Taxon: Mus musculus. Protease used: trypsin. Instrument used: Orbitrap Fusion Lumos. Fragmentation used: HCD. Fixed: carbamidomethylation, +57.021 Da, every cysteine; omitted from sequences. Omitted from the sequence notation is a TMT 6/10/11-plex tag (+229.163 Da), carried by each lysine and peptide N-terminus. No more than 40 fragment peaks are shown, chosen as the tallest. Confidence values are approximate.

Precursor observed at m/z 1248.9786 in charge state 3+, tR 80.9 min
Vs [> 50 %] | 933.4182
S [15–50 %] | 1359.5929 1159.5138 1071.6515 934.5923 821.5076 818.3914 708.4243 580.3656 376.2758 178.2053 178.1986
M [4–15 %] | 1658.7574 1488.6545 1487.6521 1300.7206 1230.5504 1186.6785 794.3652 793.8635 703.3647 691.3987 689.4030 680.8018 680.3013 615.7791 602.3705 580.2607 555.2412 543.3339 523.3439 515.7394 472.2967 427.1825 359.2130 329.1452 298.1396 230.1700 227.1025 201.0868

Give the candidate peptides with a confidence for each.
ELACDDPEAEQVALLAVDYLNN(deam)HLLQGFK (prob. 95%)

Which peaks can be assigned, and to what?
201.0868: internal EA, 227.1025: internal PE, 230.1700: intact tag, 298.1396: internal PEA, 329.1452: internal AEQ, 359.2130: b1, 376.2758: y1, 427.1825: internal PEAE, 472.2967: b2, 523.3439: y2, 543.3339: b3, 555.2412: internal PEAEQ, 580.3656: y3, 691.3987: y4-NH3, 703.3647: b4, 708.4243: y4, 818.3914: b5, 821.5076: y5, 933.4182: b6, 934.5923: y6, 1071.6515: y7, 1159.5138: b8, 1186.6785: y8, 1230.5504: b9, 1300.7206: y9, 1359.5929: b10, 1487.6521: b11, 1488.6545: b11 iso1